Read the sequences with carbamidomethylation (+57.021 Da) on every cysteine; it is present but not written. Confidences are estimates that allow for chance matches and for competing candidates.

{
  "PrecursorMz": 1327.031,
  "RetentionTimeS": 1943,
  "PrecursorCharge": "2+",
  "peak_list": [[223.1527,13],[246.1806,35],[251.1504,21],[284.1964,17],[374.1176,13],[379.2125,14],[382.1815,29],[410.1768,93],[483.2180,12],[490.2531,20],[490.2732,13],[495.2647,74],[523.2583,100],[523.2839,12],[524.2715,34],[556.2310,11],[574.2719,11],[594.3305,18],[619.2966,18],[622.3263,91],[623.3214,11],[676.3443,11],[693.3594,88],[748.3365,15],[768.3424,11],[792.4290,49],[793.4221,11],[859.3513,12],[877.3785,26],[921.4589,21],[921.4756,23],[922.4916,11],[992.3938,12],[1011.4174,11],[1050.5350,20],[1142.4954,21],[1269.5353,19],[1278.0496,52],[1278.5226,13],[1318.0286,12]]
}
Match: SGQHLVAVEEDAES(ph)EDEEEEDVK, probability 99%
PTMs: phosphorylation on S14; Chemical formula: C104H162N27O52P; Share of listed intensity explained: 79%; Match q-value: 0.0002; From protein: Nucleophosmin (NPM1, P06748); Measured neutral mass: 2652.047 Da
Labelled peaks:
- 246.1806: y2
- 490.2531: y4
- 619.2966: y5
- 748.3365: y6
- 877.3785: y7
- 992.3938: y8
- 410.1768: b4
- 523.2583: b5
- 622.3263: b6
- 693.3594: b7
- 792.4290: b8
- 921.4756: b9
- 1050.5350: b10
- 859.3513: y7-18
- 676.3443: b7-17
- 574.2719: b11-18^2
- 382.1815: a4
- 495.2647: a5
- 594.3305: a6
- 1278.0496: prec-98^2
- 1318.0286: prec-18^2
- 223.1527: internal-HL-28
- 251.1504: internal-HL
- 284.1964: internal-LVA
- 374.1176: internal-EED

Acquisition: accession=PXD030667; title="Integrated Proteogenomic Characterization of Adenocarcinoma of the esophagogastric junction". Taxon: Homo sapiens. Tissue ground in liquid nitrogen, Triton X-100 lysis, TCA precipitation, trypsin digestion; IMAC phosphopeptide enrichment for phosphoproteome; nanoElute nanoLC on 25 cm C18 column, timsTOF Pro in PASEF mode. The enzyme used for digestion was trypsin.